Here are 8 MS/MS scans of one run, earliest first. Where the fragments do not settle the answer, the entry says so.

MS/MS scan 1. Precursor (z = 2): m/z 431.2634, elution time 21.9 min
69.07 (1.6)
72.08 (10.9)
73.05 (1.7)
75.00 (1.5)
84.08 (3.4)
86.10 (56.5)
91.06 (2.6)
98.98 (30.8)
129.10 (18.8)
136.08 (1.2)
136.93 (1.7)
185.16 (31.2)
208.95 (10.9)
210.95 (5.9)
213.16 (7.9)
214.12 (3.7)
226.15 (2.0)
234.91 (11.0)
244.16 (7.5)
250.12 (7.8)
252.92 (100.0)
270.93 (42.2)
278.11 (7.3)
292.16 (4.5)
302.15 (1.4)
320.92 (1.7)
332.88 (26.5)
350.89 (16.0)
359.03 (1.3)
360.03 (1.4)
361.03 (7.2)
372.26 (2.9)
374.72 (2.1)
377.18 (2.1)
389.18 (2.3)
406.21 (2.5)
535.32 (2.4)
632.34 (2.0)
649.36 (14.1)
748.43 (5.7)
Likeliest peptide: IVNYKPK
Match confidence: probable
Lower-ranked matches: nothing close
Labelled peaks:
72.08	imm(V)
84.08	imm(K-NH3)
86.10	imm(L/I)
129.10	y1-H2O
136.08	imm(Y)
185.16	a2
213.16	b2
226.15	y2-H2O
244.16	y2
372.26	y3
374.72	y6^2
377.18	int. VNY
406.21	int. NYK
535.32	y4
632.34	y5-NH3
649.36	y5
748.43	y6

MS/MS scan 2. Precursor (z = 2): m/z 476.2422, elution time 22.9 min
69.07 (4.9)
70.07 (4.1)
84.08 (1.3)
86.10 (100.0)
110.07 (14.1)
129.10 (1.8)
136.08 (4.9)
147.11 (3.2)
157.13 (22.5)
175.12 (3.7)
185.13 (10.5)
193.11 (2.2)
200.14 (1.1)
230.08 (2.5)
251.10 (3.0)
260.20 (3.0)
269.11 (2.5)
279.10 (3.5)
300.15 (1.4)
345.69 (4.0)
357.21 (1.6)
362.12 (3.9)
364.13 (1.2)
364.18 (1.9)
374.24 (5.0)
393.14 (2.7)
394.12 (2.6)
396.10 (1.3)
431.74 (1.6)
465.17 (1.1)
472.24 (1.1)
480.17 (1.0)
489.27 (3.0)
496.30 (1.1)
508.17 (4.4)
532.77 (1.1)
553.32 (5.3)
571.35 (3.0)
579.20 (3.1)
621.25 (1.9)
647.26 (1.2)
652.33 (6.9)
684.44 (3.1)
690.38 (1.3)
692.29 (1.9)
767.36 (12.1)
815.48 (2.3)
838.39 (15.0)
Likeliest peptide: IADYN[Deamidated]NIK
Match confidence: confident
Lower-ranked matches: nothing close
Labelled peaks:
84.08	imm(K-NH3)
86.10	imm(L/I)
129.10	y1-H2O
136.08	imm(Y)
147.11	y1
157.13	a2
185.13	b2
230.08	int. N[Deamidated]N
251.10	int. DY-CO
260.20	y2
279.10	int. DY
300.15	b3
357.21	y3-NH3
374.24	y3
393.14	int. YN[Deamidated]N
394.12	int. DYN[Deamidated]
472.24	y4-NH3
489.27	y4
508.17	int. DYN[Deamidated]N
652.33	y5
692.29	b6
767.36	y6
838.39	y7

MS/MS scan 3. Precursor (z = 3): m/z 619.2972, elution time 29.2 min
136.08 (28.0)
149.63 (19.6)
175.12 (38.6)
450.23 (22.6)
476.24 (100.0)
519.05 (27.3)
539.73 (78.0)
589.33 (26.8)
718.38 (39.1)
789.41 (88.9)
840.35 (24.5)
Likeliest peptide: ENHVTN[Deamidated]GSVQAELSVDR
Match confidence: likely
Lower-ranked matches: EN[Deamidated]HVTNGSVQAELSVDR, unlikely
Labelled peaks, assuming the first:
175.12	y1
450.23	y8-H2O^2
476.24	y4
589.33	y5
718.38	y6
789.41	y7
840.35	b8

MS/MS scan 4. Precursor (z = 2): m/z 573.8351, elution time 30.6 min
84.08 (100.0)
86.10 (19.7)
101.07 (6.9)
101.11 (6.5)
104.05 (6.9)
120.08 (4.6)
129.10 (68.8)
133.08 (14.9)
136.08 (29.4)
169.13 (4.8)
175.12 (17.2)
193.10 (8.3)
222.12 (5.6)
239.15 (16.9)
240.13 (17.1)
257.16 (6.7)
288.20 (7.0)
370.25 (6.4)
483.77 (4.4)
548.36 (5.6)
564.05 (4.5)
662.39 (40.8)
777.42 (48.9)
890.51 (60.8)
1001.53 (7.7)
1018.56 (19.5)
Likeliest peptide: KQIN[Deamidated]NIFLR
Match confidence: probable
Lower-ranked matches: nothing close
Labelled peaks:
84.08	imm(K-NH3)
86.10	imm(L/I)
101.07	imm(Q)
101.11	a1
120.08	imm(F)
175.12	y1
239.15	b2-H2O
240.13	b2-NH3
257.16	b2
288.20	y2
370.25	b3
548.36	y4
662.39	y5
777.42	y6
890.51	y7
1001.53	y8-NH3
1018.56	y8

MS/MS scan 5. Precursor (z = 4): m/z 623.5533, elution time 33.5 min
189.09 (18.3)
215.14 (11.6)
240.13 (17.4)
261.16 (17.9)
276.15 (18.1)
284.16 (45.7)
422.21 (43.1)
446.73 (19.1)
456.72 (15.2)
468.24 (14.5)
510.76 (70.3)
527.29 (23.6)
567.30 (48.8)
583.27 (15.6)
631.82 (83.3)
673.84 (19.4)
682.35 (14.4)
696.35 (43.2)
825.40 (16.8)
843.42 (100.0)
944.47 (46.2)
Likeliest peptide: RIQEIHDQLETTN[Deamidated]SEYEKEK
Match confidence: probable
Lower-ranked matches: nothing close
Labelled peaks:
276.15	y2
446.73	b7^2
456.72	y7^2
510.76	b8^2
527.29	b4
567.30	b9^2
631.82	b10^2
673.84	b11-NH3^2
682.35	b11^2
696.35	y5
825.40	y6

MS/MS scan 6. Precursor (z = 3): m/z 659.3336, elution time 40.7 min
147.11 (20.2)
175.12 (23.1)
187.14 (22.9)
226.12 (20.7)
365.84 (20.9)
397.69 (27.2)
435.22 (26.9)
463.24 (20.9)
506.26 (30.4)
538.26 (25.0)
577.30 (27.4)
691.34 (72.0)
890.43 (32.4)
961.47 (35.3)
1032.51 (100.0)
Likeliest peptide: QAAASATQTIAAAQNAASSNK at M+1
Match confidence: probable
Lower-ranked matches: nothing close
Labelled peaks:
147.11	y1
435.22	y4
506.26	y5
577.30	y6
691.34	y7
890.43	y9
961.47	y10
1032.51	y11

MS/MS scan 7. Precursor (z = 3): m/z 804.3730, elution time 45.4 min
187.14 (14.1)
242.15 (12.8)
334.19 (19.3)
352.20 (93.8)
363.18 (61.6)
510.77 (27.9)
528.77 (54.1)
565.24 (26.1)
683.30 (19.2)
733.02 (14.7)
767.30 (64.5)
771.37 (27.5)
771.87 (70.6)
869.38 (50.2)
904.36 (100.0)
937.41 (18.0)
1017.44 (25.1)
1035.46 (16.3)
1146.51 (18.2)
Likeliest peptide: TLHWDTDPSVLQLHSDSDMGR at M+1
Match confidence: likely
Lower-ranked matches: TLHWDTDPSVLQ[Deamidated]LHSDSDMGR, unlikely
Deamidation and a 13C precursor both add about 1 Da.
Labelled peaks, assuming the first:
187.14	a2
242.15	int. LQ
334.19	b3-H2O
352.20	b3
363.18	y3
565.24	y5
767.30	y7
771.37	y14^2
771.87	y14^2+i
869.38	b7
904.36	y8
1017.44	y9
1035.46	b9-H2O

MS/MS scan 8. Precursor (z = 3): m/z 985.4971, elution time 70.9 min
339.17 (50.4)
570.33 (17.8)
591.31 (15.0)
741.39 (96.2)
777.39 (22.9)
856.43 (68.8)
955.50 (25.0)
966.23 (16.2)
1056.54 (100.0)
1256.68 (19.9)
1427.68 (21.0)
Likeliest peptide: LDLWNLNNDTEVPTASITVDGNPALNR at M+2
Match confidence: probable
Lower-ranked matches: nothing close
Labelled peaks:
570.33	y5
741.39	y7
856.43	y8
955.50	y9
1056.54	y10
1256.68	y12
1427.68	b12

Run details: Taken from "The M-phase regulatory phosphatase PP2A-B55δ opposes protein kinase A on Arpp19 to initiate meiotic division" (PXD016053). Biological source: Xenopus laevis. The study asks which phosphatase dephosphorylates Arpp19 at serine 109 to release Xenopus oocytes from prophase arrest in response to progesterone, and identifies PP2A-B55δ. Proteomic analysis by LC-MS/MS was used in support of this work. Digested with trypsin. The mass spectrometer used for acquisition was Q Exactive Plus.